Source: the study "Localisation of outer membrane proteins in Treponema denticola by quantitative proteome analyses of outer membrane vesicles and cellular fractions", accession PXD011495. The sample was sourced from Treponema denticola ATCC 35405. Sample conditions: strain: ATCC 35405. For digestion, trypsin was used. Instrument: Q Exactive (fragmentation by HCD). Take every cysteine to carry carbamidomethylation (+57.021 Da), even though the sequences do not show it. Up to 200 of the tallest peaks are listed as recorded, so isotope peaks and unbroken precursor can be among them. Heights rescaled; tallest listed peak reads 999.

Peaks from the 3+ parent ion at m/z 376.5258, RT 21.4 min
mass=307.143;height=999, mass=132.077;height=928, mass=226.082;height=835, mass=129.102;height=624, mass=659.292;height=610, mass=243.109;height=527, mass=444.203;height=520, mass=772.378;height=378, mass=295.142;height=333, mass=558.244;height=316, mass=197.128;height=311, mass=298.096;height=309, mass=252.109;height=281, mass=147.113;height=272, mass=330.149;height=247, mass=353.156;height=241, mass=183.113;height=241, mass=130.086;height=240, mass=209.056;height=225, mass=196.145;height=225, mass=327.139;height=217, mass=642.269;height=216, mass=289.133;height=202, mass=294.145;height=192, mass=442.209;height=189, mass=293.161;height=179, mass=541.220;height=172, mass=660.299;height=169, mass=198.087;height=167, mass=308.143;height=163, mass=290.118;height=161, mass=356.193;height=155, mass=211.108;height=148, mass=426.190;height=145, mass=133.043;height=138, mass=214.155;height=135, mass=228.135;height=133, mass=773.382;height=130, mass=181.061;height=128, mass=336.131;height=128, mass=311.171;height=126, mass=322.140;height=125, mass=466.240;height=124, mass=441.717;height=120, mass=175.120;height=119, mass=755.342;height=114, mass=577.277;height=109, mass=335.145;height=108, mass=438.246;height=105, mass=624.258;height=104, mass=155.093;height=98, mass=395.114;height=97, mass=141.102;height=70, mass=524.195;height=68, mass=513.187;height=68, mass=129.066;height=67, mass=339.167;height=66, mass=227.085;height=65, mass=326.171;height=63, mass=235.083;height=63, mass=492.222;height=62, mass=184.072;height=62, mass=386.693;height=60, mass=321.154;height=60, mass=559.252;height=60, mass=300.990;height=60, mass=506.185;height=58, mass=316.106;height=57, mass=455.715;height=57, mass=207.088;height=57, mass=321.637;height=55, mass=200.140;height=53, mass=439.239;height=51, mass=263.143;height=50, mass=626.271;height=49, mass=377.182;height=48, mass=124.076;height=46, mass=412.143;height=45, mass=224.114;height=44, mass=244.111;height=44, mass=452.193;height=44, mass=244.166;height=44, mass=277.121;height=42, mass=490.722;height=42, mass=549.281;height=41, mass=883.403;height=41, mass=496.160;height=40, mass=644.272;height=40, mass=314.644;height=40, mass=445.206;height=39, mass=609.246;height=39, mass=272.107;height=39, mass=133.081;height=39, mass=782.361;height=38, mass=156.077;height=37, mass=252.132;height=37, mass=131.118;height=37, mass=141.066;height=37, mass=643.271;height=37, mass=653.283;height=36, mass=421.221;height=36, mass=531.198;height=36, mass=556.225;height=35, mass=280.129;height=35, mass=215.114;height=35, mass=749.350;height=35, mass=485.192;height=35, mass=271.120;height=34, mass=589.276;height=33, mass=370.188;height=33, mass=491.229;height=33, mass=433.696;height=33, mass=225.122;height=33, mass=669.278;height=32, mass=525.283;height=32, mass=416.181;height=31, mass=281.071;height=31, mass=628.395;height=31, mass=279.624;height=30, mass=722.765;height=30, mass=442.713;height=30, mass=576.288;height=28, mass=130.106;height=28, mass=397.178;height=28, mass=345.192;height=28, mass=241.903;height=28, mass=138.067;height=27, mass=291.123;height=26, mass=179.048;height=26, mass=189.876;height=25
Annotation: 147.113 y1 +K, 307.143 y2 +C, 444.203 y3 +H, 558.244 y4 +N, 279.624 y4^2+, 659.292 y5 +T, 330.149 y5^2+, 772.378 y6 +L, 386.693 y6^2+, 228.135 b2 +IN, 356.193 b3 +Q, 129.102 y1-18, 130.086 y1-17, 289.133 y2-18, 290.118 y2-17, 426.190 y3-18, 541.220 y4-17, 642.269 y5-17, 321.637 y5-17^2+, 883.403 y7-17, 441.717 y7-18^2+, 442.209 y7-17^2+, 211.108 b2-17, 339.167 b3-17, 200.140 a2, 335.145 int(TNH-18), 353.156 int(TNH), 412.143 int(NHC), 466.240 int(LTNH), 513.187 int(TNHC), 133.043 imm(C(cam)), 130.106 y1-18 isotope, 291.123 y2-17 isotope, 308.143 y2 isotope, 442.713 y7-17^2+ isotope, 445.206 y3 isotope, 559.252 y4 isotope, 643.271 y5-17 isotope, 660.299 y5 isotope, 773.382 y6 isotope
Candidates: {"INQLTNHCK": 0.99}
Mods: only the fixed ones
Formula: C46H78N16O15S
Theoretical neutral mass: 1126.5553 Da
Precursor error: +0.2 ppm
Explained intensity: 46%
Bond coverage: 7 of 8
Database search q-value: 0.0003
Source protein: Small ribosomal subunit protein uS15 (rpsO, Q73NW2)
Position in protein: 36-44
Organism: Treponema denticola
Stretches of unproven order: I1-N2